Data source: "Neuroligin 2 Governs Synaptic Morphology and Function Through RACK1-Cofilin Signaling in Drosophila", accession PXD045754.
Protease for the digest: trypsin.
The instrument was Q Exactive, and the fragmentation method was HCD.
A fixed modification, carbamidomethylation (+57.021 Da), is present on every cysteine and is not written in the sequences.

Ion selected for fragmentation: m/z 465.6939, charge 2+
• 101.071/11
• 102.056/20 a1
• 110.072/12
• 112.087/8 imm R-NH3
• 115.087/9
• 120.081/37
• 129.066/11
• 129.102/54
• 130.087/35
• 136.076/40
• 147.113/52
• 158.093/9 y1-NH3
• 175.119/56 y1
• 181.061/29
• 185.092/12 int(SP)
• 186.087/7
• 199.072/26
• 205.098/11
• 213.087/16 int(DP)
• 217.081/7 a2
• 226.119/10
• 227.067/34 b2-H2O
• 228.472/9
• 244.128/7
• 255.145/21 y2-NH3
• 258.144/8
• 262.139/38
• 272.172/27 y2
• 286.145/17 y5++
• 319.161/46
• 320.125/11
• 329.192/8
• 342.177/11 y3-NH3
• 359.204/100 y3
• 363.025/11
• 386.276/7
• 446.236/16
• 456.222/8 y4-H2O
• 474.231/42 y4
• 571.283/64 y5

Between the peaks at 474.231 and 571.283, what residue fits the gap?
For a gap of 97.052, the match is proline (P), with residue mass 97.053.

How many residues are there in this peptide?
Residues: 8.

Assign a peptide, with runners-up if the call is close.
EDDPDSPR
Match probability: 0.99

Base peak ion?
What appears at m/z 359.204 is y3, namely the last 3 residues (SPR), charge 1+.

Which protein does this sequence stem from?
Hulk, isoform F (hlk, E1JGY6), residues 1045 to 1052.

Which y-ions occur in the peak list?
y1, y2, y3, y4 and y5.